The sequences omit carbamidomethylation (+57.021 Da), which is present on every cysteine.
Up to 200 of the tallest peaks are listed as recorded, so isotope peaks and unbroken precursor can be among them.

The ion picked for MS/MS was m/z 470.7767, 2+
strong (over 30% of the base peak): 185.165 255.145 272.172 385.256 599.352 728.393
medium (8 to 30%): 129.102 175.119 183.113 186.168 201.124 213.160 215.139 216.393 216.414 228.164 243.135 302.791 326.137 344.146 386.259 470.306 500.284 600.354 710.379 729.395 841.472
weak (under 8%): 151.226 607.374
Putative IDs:
1) VLEVDLPR: firm
PTMs: none; Elemental formula: C42H73N11O13; Precursor mass error: -0.1 ppm; Share of listed intensity explained: 86%; Protein: Transcription accessory protein (tex, B4EZJ1); Position in protein: 704-711; Taxon: Proteus mirabilis; Measured neutral mass: 939.539 Da; Stretches of unproven order: none
Assignments:
175.12	y1
185.17	a2
186.17	a2 13C
213.16	b2
215.14	int LE-CO
243.14	int LE
255.15	y2-NH3
272.17	y2
326.14	int EVD-H2O
344.15	int EVD
385.26	y3
386.26	y3 13C
500.28	y4
599.35	y5
600.35	y5 13C
710.38	y6-H2O
728.39	y6
729.40	y6 13C
841.47	y7

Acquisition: Species in the dataset: Candida albicans and Proteus mirabilis HI4320. Recorded for this sample: strain: HI4320; medium: KBM cell culture medium; treatment: none (unconditioned medium); time: 5 h. enzyme=trypsin. Run on Q Exactive HF.